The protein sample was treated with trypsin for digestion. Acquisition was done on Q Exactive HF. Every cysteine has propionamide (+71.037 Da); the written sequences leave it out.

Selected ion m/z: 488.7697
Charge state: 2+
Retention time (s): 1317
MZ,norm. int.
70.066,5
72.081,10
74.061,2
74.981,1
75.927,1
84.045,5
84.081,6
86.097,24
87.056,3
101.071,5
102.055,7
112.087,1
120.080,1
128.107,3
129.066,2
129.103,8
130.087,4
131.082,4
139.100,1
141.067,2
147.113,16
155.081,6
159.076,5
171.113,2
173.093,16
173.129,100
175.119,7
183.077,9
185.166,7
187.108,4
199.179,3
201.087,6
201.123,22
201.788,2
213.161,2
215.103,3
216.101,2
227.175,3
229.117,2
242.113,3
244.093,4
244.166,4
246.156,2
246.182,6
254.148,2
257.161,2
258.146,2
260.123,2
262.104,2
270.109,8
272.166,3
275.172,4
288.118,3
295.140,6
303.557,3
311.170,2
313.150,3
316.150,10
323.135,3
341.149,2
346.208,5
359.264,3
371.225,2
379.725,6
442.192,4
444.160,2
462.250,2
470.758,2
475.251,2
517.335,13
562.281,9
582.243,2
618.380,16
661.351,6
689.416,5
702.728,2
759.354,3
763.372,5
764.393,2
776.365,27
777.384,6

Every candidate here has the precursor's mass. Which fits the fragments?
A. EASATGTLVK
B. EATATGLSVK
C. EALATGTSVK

Answer: A
Number of matched b and y ions: 8 for A, 3 for B and 3 for C.

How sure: secure
Fragment ions: immonium V = 72.081, immonium T = 74.061, immonium E-H2O = 84.045, immonium K-NH3 = 84.081, immonium L/I = 86.097, a(1) = 102.055, y(1)-H2O = 129.103, y(1)-NH3 = 130.087, y(1) = 147.113, a(2) = 173.093, b(2)-H2O = 183.077, b(2) = 201.087, y(2) = 246.182, a(3) = 260.123, b(3)-H2O = 270.109, b(3) = 288.118, b(4)-H2O = 341.149, y(3) = 359.264, GTLV internal = 371.225, y(8)-H2O++ = 379.725, b(5)-H2O = 442.192, y(5) = 517.335, y(6) = 618.380, y(7) = 689.416
Likely also present: SIDVSEAQK, charge 2, m/z 488.75; its peaks: b(2) = 201.123, y(2) = 275.172, b(3) = 316.150, y(3) = 346.208, y(4) = 475.251, y(5) = 562.281, y(6) = 661.351